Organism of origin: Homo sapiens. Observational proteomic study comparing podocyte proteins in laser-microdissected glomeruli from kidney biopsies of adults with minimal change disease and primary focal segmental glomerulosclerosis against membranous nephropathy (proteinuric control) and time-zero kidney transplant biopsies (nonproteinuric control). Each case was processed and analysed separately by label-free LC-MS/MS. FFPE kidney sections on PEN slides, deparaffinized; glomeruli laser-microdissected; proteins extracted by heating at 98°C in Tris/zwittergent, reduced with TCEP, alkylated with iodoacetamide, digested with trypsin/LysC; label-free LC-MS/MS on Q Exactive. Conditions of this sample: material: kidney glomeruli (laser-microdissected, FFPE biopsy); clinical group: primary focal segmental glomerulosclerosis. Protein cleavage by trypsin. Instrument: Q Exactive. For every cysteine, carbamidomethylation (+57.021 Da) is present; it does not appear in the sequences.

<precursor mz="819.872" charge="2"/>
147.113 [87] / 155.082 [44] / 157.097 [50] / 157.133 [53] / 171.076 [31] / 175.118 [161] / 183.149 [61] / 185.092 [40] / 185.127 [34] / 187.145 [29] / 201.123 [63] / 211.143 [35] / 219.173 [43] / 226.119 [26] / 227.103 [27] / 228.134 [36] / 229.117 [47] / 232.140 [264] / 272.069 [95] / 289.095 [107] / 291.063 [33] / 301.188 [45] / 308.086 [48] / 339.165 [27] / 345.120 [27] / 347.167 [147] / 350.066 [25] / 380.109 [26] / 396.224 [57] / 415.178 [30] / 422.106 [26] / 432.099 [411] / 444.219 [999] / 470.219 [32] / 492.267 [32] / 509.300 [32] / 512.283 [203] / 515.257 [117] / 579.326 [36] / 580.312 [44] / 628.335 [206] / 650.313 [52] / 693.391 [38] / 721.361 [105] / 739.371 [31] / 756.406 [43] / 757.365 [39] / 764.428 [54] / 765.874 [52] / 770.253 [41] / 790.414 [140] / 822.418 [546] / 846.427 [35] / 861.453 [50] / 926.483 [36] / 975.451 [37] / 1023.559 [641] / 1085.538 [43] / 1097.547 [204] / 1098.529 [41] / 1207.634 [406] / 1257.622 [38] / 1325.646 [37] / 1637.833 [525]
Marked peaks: y1 at 175.118; y2 at 232.140; y3 at 347.167; y4 at 444.219; y5 at 515.257; y6 at 628.335; y7 at 756.406; y10 at 1023.559; y10^2 at 512.283; y12 at 1207.634; b2 at 272.069; b3 at 432.099; b7 at 770.253; y7-17 at 739.371; int PG at 155.082; int PS-28 at 157.097; int LA-28 at 157.133; int PS at 185.092; int LA at 185.127; int PSPG at 339.165; int CPS at 345.120; int PGLQ at 396.224
Best candidate: CQ[Ammonia-loss]CPSPGLQLAPDGR
Estimated probability: 75%
Measured neutral mass: 1637.729 Da